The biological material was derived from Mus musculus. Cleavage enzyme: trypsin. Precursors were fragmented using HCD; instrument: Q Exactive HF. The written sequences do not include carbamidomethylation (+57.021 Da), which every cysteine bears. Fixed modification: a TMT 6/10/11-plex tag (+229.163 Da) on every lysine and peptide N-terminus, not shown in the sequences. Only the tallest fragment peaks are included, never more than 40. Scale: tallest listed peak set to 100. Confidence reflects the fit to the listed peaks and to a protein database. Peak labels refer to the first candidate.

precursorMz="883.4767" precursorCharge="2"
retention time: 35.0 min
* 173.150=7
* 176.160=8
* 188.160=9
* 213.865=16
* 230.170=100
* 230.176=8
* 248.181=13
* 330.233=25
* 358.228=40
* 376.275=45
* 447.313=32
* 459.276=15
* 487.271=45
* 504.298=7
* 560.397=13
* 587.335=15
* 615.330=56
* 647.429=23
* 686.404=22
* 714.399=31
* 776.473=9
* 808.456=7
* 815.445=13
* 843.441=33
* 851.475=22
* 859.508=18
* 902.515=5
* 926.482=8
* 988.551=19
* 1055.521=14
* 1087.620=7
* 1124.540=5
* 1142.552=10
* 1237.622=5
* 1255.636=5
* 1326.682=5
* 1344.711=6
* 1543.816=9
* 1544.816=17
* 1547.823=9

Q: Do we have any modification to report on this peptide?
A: Yes, it is modified: oxidation on M6.

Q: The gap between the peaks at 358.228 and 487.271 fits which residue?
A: Observed 129.043, residue mass 129.043, matched to glutamate (E).

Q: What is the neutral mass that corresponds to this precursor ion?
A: With 1.00728 as the proton mass, (m/z − 1.00728) × 2 = 1764.939 Da.

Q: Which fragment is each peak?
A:
- 376.275: y1 +K
- 447.313: y2 +A
- 560.397: y3 +L
- 647.429: y4 +S
- 776.473: y5 +E
- 358.228: b1 +Q
- 487.271: b2 +E
- 615.330: b3 +Q
- 714.399: b4 +V
- 843.441: b5 +E
- 859.508: y6-CH4SO
- 988.551: y7-CH4SO
- 1087.620: y8-CH4SO
- 926.482: b6-CH4SO
- 1055.521: b7-CH4SO
- 1142.552: b8-CH4SO
- 1255.636: b9-CH4SO
- 1326.682: b10-CH4SO
- 330.233: a1
- 459.276: a2
- 587.335: a3
- 686.404: a4
- 815.445: a5
- 851.475: precursor-CH4SO(2+)
- 230.170: tag ion

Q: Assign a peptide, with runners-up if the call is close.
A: QEQVEM[+15.9949]ESLAK
Confidence in the match: confident

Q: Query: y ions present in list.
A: y1, y2, y3, y4 and y5.